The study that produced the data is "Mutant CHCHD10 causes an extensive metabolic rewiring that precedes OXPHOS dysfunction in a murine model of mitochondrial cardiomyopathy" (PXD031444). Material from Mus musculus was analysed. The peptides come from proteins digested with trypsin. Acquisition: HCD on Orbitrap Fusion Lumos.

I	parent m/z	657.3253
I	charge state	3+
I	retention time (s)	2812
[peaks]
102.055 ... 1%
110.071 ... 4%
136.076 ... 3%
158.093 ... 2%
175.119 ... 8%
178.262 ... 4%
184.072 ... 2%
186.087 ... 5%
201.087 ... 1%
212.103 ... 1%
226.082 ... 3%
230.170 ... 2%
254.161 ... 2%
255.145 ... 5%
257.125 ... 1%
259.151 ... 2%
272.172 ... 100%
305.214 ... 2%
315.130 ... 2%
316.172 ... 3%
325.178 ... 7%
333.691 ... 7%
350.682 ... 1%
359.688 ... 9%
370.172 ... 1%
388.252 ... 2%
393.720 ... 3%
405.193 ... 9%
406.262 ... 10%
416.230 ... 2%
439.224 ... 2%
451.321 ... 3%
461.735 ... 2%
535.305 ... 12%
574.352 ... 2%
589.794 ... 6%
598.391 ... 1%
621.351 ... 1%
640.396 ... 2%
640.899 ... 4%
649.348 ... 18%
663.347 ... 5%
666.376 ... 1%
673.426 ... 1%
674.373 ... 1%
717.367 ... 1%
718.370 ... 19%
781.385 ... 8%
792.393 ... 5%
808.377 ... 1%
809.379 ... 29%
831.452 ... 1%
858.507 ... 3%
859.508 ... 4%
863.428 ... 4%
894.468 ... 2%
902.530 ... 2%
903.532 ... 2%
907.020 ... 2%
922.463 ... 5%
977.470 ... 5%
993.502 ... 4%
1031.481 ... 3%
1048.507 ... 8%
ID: (tmtpro)-TENC(cam)IANAEYIDPR
Probability correct: 99%
Mods: a TMTpro tag on the N-terminus and carbamidomethylation on C4 | Elemental formula: C77[13C]7H133N21[15N]2O29S | Error: +0.2 ppm | Backbone bonds with an ion: 11 of 13 | Species: Mus musculus | Neutral mass: 1968.954 Da | Order taken from the database: Y10-D12
Matched peaks: 102.06 imm E, 136.08 imm Y, 158.09 y1-NH3+, 175.12 y1+, 186.09 int(AN), 201.09 int(AE), 254.16 y2-H2O+, 255.15 y2-NH3+, 257.13 int(ANA), 272.17 y2+, 305.21 whole tag, 315.13 int(NAE), 370.17 y3-NH3+, 406.26 b1+, 535.31 b2+, 621.35 a3+, 649.35 b3+, 663.35 y5+, 781.39 a4+, 792.39 y6+, 809.38 b4+, 863.43 y7+, 894.47 a5+, 922.46 b5+, 977.47 y8+, 993.50 b6+, 1031.48 y9-NH3+, 1048.51 y9+